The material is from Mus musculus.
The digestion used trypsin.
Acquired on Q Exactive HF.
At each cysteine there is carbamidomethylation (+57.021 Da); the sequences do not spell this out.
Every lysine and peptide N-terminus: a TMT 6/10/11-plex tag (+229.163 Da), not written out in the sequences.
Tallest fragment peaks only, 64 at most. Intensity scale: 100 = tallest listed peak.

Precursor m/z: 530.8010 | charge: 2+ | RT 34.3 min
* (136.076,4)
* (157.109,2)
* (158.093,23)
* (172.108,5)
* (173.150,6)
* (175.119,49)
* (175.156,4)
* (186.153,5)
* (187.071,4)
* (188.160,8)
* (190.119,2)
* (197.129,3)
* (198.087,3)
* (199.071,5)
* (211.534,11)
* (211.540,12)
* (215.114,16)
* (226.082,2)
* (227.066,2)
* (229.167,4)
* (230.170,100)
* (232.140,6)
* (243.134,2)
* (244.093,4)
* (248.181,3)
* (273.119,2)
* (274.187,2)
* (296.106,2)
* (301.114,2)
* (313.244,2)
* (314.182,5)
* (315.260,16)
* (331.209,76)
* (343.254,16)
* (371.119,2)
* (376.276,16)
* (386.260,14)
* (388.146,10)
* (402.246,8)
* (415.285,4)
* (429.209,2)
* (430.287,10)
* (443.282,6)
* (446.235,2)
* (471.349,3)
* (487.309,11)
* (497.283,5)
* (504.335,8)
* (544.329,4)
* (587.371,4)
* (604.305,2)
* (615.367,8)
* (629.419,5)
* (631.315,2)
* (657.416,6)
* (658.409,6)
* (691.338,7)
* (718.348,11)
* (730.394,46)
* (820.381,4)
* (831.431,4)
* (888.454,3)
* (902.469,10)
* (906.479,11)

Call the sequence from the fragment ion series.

The precursor sits at m/z 530.8010 with charge 2+, so the neutral mass is 1059.587 Da.

y series, read from the C-terminus, beginning at water plus a proton (19.018):
y1 175.119: +156.101 = R
y2 232.140: +57.021 = G
y3 331.209: +99.069 = V
y4 446.235: +115.026 = D
y6 631.315: +185.080 = possibly A + N, or G + Q
y7 718.348: +87.033 = S
The whole peptide (MH+) lies 342.25 above the last y ion, matching L/I with the terminal +229.16

b series read N-terminus first; origin at a proton (1.007):
b1 343.254: +342.247 = L/I with the terminal +229.16
b2 430.287: +87.033 = S
b3 487.309: +57.022 = G
b4 615.367: +128.058 = Q
b5 730.394: +115.027 = D
Spacing between the final b ion and MH+ minus water: 312.19 = possibly R + R

Calculated mass 1059.588 Da; matched peptide LSGQDVGR. The mass differences alone cannot distinguish L from I.

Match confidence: 99%
Ion assignments:
y1	175.119
y2	232.140
y3	331.209
y4	446.235
y6	631.315
y7	718.348
b1	343.254
b2	430.287
b3	487.309
b4	615.367
b5	730.394
y1-H2O	157.109
y1-NH3	158.093
y2-NH3	215.114
y3-NH3	314.182
y4-NH3	429.209
a1	315.260
a4	587.371
int. QD	244.093
int. SGQ	273.119
int. GQD	301.114
int. SGQD	388.146
cleaved tag	230.170